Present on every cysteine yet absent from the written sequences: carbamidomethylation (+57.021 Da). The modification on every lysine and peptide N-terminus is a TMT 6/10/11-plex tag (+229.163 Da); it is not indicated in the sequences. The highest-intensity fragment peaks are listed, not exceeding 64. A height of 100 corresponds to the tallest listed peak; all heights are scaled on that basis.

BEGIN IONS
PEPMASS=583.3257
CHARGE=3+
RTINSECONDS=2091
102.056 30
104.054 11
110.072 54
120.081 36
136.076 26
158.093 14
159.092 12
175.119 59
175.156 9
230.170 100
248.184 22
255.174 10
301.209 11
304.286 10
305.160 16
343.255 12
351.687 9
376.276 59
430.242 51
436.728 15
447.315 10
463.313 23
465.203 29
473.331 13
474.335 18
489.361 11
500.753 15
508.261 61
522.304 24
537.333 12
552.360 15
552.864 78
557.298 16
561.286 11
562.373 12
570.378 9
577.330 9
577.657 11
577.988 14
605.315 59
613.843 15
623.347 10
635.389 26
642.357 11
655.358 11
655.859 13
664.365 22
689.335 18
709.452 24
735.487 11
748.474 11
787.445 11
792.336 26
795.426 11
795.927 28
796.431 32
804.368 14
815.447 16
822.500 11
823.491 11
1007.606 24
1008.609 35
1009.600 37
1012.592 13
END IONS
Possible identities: {"NNREEQIITVFR": 0.99}
PTMs: only the fixed ones; Chemical formula: C73[13C]4H127N22[15N]O23; Intensity explained: 31%; Cleavages seen: 6 of 11; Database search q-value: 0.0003; Protein match: Endoribonuclease LACTB2 (Lactb2, Q561R9); Organism: Rattus norvegicus
Peak annotations:
* 102.056 = Imm-E
* 120.081 = Imm-F
* 158.093 = y1-17
* 175.119 = y1
* 230.170 = intact tag
* 305.160 = y2-17
* 436.728 = b5^2+
* 500.753 = b6^2+
* 522.304 = y4
* 557.298 = b7^2+
* 577.330 = parent-18^3+
* 577.657 = parent-17^3+
* 577.988 = parent-17^3+ M+1
* 613.843 = b8^2+
* 635.389 = y5
* 655.358 = b9-18^2+
* 655.859 = b9-17^2+
* 664.365 = b9^2+
* 748.474 = y6

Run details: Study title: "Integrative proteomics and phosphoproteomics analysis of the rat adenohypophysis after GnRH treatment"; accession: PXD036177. The sample was sourced from Rattus norvegicus. Sample conditions: material: adenohypophysis; multiplexed conditions: negative control and GnRH (gonadorelin) treated. Cleaved with trypsin. Note that the data were acquired on Q Exactive HF with HCD fragmentation.